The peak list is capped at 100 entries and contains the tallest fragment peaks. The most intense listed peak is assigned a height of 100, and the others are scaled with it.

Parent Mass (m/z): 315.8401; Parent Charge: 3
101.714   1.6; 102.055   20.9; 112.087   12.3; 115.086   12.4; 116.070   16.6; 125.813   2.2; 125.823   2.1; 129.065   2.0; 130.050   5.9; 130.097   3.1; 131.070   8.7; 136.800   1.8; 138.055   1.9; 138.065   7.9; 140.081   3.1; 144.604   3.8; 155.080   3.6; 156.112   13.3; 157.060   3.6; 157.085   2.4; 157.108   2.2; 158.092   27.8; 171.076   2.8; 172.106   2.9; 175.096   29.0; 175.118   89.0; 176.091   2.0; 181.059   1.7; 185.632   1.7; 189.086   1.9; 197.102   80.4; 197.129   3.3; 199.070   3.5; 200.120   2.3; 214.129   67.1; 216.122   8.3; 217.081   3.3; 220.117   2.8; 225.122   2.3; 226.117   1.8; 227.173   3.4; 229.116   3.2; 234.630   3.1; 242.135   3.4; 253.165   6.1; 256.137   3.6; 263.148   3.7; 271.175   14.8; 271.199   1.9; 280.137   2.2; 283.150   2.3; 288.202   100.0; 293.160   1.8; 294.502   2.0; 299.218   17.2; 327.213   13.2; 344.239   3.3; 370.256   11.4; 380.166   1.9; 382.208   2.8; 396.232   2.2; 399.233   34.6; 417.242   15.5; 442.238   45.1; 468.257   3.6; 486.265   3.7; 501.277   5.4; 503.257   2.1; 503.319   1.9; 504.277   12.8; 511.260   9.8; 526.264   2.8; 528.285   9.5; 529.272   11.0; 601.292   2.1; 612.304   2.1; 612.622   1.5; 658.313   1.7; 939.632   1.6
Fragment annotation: {"y1 +R": 175.118, "y2 +L": 288.202, "y2^2": 144.604, "y3 +E": 417.242, "y4 +S": 504.277, "b2 +GR": 214.129, "b3 +L": 327.213, "b4 +D": 442.238, "b5 +S": 529.272, "b6 +E": 658.313, "y1-H2O": 157.108, "y1-NH3": 158.092, "y2-NH3": 271.175, "y3-H2O": 399.233, "y3-H2O^2": 200.120, "y4-H2O": 486.265, "y5-H2O": 601.292, "b2-NH3": 197.102, "b5-H2O": 511.260, "a3": 299.218, "a5": 501.277, "internal SE-CO": 189.086, "internal SE-H2O": 199.070, "internal SE": 217.081, "internal LD": 229.116, "imm E": 102.055, "imm R-NH3": 112.087}
Suggested sequence: GRLDSELR
Reliability: 99%
Monoisotopic mass: 944.5039 Da | Intensity explained: 72% | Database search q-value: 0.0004 | Neutral mass: 944.498 Da

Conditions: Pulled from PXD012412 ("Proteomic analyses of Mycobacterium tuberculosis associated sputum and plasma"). Organisms in this study: Mycobacterium tuberculosis and Homo sapiens. Recorded for this sample: extract: FASP tryptic digest. The digestion used trypsin. Note that the data were acquired on Q Exactive with HCD fragmentation.